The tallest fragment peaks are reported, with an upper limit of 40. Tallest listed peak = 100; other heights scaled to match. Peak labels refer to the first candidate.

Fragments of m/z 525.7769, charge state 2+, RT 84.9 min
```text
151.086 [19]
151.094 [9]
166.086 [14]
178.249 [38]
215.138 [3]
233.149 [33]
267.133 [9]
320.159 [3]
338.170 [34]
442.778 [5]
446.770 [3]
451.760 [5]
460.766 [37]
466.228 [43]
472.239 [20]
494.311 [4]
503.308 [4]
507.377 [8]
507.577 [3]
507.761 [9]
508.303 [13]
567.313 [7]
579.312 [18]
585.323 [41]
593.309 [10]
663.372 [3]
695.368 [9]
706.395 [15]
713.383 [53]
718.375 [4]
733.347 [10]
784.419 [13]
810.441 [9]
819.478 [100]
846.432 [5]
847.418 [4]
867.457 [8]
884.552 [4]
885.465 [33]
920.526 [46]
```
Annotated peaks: 166.086 = y1; 267.133 = y2; 338.170 = y3; 466.228 = y4; 579.312 = y5; 472.239 = b5; 585.323 = b6; 713.383 = b7; 784.419 = b8; 885.465 = b9; 320.159 = y3-H2O; 733.347 = y7-H2O; 846.432 = y8-H2O; 847.418 = y8-NH3; 567.313 = b6-H2O; 695.368 = b7-H2O; 867.457 = b9-H2O
Best match: VSIGDLQATF
Chance of being right: 99%
Modified residues: none
Calculated mass: 1049.5393 Da
Matched intensity: 46%
Bonds covered: 5 of 9
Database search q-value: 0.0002
Precursor neutral mass: 1049.539 Da
Stretches of unproven order: V1-D5
Likely co-fragmented peptide: KLFGM(+15.99)IITI (2+, m/z 526.31): 233.149 = y2; 593.309 = b5; 663.372 = y6; 706.395 = b6; 810.441 = y7; 819.478 = b7; 920.526 = b8

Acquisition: The sample under study is from Homo sapiens. Experimental condition: material: CD34-enriched hematopoietic progenitor cells from mobilized blood; clinical group: benign (no hematological malignancy); extract: HLA class I peptides (W6/32 immunoaffinity); method: nano-LC-MS/MS, Orbitrap Fusion Lumos, CID, positive. The experiment did not involve protease digestion of the sample. The peptide ions were fragmented by CID.